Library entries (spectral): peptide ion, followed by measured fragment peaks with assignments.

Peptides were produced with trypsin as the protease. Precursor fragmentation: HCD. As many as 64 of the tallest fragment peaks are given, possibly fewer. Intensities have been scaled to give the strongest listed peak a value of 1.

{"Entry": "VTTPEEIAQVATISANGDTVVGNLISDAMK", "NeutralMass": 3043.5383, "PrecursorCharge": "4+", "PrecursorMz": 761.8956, "peaks": [[948.484, 1.000, "y9"], [1047.552, 0.677, "y10"], [664.334, 0.584, "y6"], [551.250, 0.563, "y5"], [969.490, 0.314, "b9"], [284.161, 0.290, "b3-H2O"], [891.459, 0.223, "y8"], [770.393, 0.215, "b7"], [356.146, 0.183, "PEE internal"], [469.233, 0.155, "PEEI internal"], [668.328, 0.153, "PEEIAQ internal"], [767.395, 0.146], [777.420, 0.142, "y7"], [657.309, 0.140, "b6"], [841.427, 0.138, "b8"], [1146.621, 0.133, "y11"], [349.192, 0.131, "y3"], [464.218, 0.125, "y4"], [752.378, 0.123, "b7-H2O"], [931.456, 0.119, "y9-NH3"], [1068.558, 0.119, "b10"], [933.470, 0.114], [285.157, 0.111, "GNL internal"], [1247.670, 0.098, "y12"], [254.150, 0.097], [421.219, 0.096], [274.103, 0.096, "GDT internal"], [445.168, 0.093], [769.379, 0.092], [823.415, 0.090, "b8-H2O"], [1222.625, 0.090, "b12-H2O"], [534.785, 0.088], [278.153, 0.087, "y2"], [540.272, 0.085], [838.428, 0.085], [921.469, 0.078], [570.286, 0.077], [1030.527, 0.075, "y10-NH3"], [639.308, 0.074], [227.103, 0.073, "PE internal"], [229.119, 0.073], [511.180, 0.071], [546.220, 0.069], [868.440, 0.069], [627.272, 0.069], [271.141, 0.068, "VGN internal"], [734.375, 0.067], [641.312, 0.067], [742.358, 0.065], [1028.566, 0.064], [287.099, 0.062, "NGD internal"], [1420.707, 0.061], [751.361, 0.060], [939.482, 0.060], [215.139, 0.057, "TI internal"], [388.146, 0.056, "NGDT internal"], [805.412, 0.055], [485.248, 0.055], [370.137, 0.054], [355.199, 0.054], [724.347, 0.053], [1029.538, 0.053, "y10-H2O"], [1022.511, 0.053], [609.255, 0.052]]}
Match confidence: very high